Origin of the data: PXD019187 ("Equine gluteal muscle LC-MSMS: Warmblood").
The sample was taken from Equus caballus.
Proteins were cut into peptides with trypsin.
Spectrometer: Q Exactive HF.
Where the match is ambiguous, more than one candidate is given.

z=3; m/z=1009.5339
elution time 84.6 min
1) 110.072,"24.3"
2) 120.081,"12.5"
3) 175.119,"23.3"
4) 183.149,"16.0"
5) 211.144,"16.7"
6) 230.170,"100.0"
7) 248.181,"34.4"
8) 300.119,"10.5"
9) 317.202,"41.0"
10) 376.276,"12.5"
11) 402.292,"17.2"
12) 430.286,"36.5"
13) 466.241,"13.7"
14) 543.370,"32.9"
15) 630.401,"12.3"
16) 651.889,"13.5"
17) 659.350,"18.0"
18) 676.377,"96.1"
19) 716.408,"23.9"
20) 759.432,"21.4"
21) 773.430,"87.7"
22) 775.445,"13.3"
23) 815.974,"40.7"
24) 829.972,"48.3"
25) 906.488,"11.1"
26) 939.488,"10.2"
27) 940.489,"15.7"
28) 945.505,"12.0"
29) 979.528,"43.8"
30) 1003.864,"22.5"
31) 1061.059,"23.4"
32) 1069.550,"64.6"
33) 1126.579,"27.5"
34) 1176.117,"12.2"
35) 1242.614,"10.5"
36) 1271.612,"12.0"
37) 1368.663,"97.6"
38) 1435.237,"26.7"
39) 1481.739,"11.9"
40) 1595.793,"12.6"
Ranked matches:
* [TMT6plex]-SLLSGEEK[TMT6plex]ENLPSDYMVPIFSGR [high]
Explained intensity: 84%
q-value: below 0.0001
Protein: Myomesin-1 (MYOM1, A0A9L0SLX0)
Residues: 125-147
Measured neutral mass: 3025.580 Da
Stretches of unproven order: G5-E7, S13-D14, P18-I19, F20-G22
Explained peaks: 175.119: y1; 466.241: y4; 676.377: y6; 775.445: y7; 906.488: y8; 1069.550: y9; 1271.612: y11; 1368.663: y12; 1481.739: y13; 1595.793: y14; 1242.614: y20 2+; 317.202: b1; 430.286: b2; 543.370: b3; 630.401: b4; 945.505: b7; 651.889: b8 2+; 716.408: b9 2+; 773.430: b10 2+; 829.972: b11 2+; 979.528: b14 2+; 1061.059: b15 2+; 1126.579: b16 2+; 1176.117: b17 2+; 659.350: y6-NH3; 402.292: a2; 1003.864: prec-NH3 3+; 183.149: internal LP-CO; 211.144: internal LP; 300.119: internal PSD; 120.081: imm. F; 230.170: tag ion